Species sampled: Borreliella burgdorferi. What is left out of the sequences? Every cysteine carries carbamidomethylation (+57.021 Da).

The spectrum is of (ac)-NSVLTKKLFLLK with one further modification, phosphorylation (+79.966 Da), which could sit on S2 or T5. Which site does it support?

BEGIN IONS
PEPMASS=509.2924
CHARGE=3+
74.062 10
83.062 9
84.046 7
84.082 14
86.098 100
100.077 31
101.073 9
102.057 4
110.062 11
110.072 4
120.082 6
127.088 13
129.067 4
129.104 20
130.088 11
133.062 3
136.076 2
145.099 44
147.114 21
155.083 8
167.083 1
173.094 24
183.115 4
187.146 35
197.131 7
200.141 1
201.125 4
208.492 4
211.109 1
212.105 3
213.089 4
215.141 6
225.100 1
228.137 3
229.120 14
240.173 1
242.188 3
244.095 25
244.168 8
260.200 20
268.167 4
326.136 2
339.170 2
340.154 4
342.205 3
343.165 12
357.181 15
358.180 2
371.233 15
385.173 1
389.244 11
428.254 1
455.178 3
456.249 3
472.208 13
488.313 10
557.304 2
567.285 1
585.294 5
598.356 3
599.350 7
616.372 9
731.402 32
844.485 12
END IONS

On the basis of b2 at 244.095, b3 at 343.165 and b4 at 456.249, the site that fits is T5, not S2. (ac)-NSVLT(ph)KKLFLLK, modified at T5.

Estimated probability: 98%
Annotated peaks: y1++ at 74.062 | immonium K-NH3 at 84.082 | immonium L/I at 86.098 | immonium F at 120.082 | a1 at 129.067 | y1-H2O at 129.104 | y1-NH3 at 130.088 | y1 at 147.114 | y3++ at 187.146 | y2-H2O at 242.188 | b2 at 244.095 | y2 at 260.200 | b3-NH3 at 326.136 | b3 at 343.165 | a4 at 428.254 | b4 at 456.249